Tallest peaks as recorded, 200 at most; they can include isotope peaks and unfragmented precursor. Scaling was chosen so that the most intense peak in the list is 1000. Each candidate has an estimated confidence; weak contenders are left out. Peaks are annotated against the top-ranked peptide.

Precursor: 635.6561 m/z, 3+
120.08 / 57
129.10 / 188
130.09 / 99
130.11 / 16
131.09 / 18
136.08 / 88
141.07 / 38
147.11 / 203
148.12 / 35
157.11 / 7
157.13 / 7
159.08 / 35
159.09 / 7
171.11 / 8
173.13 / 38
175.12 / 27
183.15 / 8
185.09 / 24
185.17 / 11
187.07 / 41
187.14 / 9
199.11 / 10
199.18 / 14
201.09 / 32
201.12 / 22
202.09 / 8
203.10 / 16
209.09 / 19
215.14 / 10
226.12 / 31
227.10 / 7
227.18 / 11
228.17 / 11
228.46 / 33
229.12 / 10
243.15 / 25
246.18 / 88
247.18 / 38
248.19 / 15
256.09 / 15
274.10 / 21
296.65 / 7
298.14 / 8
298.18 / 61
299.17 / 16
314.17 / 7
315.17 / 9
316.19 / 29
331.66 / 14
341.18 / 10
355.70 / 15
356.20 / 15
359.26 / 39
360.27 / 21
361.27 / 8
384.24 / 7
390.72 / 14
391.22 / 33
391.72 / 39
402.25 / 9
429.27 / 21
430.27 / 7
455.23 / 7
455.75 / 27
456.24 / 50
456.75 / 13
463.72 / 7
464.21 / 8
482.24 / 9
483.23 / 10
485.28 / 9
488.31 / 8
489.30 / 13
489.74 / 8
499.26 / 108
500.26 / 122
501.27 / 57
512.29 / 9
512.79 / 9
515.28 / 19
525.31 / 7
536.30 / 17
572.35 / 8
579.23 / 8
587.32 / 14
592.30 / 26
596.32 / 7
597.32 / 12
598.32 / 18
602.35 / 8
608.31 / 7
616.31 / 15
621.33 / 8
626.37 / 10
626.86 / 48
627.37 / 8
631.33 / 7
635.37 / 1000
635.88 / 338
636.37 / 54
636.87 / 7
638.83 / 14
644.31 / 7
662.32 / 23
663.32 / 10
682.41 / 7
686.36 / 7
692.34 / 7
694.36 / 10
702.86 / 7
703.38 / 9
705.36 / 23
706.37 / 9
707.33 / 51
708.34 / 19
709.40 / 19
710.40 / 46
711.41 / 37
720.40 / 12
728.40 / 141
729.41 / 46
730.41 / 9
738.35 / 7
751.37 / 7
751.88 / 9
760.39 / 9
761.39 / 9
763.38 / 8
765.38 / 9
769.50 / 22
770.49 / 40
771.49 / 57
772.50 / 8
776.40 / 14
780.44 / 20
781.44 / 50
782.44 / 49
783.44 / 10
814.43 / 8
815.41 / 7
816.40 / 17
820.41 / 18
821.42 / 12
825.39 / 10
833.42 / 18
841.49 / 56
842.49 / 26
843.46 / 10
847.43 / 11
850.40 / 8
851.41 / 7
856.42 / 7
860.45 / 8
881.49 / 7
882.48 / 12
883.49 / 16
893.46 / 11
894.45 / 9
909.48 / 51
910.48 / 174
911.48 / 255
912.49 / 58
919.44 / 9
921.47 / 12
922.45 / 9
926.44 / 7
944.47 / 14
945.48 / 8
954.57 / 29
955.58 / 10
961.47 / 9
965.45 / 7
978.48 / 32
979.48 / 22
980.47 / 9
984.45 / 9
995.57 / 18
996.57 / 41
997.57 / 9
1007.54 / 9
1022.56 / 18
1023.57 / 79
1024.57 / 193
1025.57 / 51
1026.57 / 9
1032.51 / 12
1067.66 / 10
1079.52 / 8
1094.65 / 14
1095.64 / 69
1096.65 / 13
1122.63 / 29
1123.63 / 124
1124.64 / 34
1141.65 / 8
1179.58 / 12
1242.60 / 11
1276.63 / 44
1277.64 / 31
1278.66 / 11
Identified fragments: 147.11 -> y1 +K | 246.18 -> y2 +V | 359.26 -> y3 +L | 602.35 -> y5 +QD | 705.36 -> y6 +C | 833.42 -> y7 +Q | 961.47 -> y8 +Q | 1032.51 -> y9 +A | 1179.58 -> y10 +F | 1276.63 -> y11 +P | 638.83 -> y11++ | 187.07 -> b2 +AD | 274.10 -> b3 +S | 315.17 -> b6++ +INK | 129.10 -> y1-H2O | 130.09 -> y1-NH3 | 228.17 -> y2-H2O | 815.41 -> y7-H2O | 816.40 -> y7-NH3 | 751.37 -> y13-NH3++ | 256.09 -> b3-H2O | 856.42 -> b8-NH3 | 707.33 -> b13-H2O++ | 159.08 -> a2 | 456.24 -> internal QDLV | 120.08 -> Imm-F | 130.11 -> y1-H2O isotope | 131.09 -> y1-NH3 isotope | 148.12 -> y1 isotope | 360.27 -> y3 isotope | 361.27 -> y3 2nd isotope | 706.37 -> y6 isotope | 1277.64 -> y11 isotope
Interpretation: ADSINKPFAQQCQDLVK
Confidence: 99%
Molecular formula: C82H133N23O27S; Precursor mass error: +0.1 ppm; Taxon: Homo sapiens
Another precursor seems to contribute: RVQDPLAELVK, charge 2, m/z 634.37; its peaks: 384.24 -> b3 | 499.26 -> b4 | 709.40 -> b6 | 780.44 -> b7 | 909.48 -> b8 | 1022.56 -> b9

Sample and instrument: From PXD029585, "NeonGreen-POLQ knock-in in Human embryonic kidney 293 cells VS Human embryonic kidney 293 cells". The sample is from Homo sapiens. Experimental condition: strain: HEK-293T; material: nuclear extract; extract: mNeonGreen-Trap immunoprecipitation. Digestion enzyme: trypsin. Tandem mass spectra were obtained on Orbitrap Exploris 480 by means of HCD fragmentation.